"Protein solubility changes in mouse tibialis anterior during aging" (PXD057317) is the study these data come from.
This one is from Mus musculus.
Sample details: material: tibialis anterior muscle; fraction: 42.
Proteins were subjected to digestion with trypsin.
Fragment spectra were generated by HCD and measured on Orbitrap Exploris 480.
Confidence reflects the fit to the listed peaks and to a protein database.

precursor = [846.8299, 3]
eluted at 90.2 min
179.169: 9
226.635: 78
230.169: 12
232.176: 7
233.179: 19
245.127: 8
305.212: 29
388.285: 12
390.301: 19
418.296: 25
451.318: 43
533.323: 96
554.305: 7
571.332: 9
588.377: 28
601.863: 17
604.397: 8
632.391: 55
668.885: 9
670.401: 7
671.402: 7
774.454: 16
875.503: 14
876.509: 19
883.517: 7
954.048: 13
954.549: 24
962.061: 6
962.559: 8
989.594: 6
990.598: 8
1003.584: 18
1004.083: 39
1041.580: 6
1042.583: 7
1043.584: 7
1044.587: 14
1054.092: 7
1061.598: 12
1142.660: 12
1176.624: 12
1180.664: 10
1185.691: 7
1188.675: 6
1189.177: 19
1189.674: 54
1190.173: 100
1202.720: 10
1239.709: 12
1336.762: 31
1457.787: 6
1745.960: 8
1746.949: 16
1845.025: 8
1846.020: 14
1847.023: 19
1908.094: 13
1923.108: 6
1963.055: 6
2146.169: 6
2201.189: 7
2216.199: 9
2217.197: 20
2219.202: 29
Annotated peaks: y1 = 451.318; y2 = 588.377; y3 = 774.454; y4 = 875.503; y7 = 1142.660; y8 = 1239.709; y9 = 1336.762; y9^2 = 668.885; y14^2 = 954.048; y15^2 = 1003.584; b1 = 418.296; b2 = 533.323; b3 = 632.391; b5 = 876.509; b6 = 989.594; b8 = 1202.720; b8^2 = 601.863; b16^2 = 1044.587; b8-17 = 1185.691; a1 = 390.301; a3 = 604.397; internal PF = 245.127; internal PFIGR = 571.332; whole tag = 305.212; y14^2 isotope = 954.549; y15^2 isotope = 1004.083
Plausible peptides:
1. [TMTpro]-IDVPFIGRPPPAVTWHK[TMTpro] | 0.99
Formula: C109[13C]14H190N26[15N]4O27
Calculated mass: 2537.4768 Da
Precursor mass error: -3.5 ppm
Explained intensity: 49%
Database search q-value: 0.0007
From protein: Titin (Ttn, A2ASS6)
Position in protein: 23956-23972
Observed mass: 2537.468 Da
Stretches of unproven order: P4-F5, G7-R8, P11-V13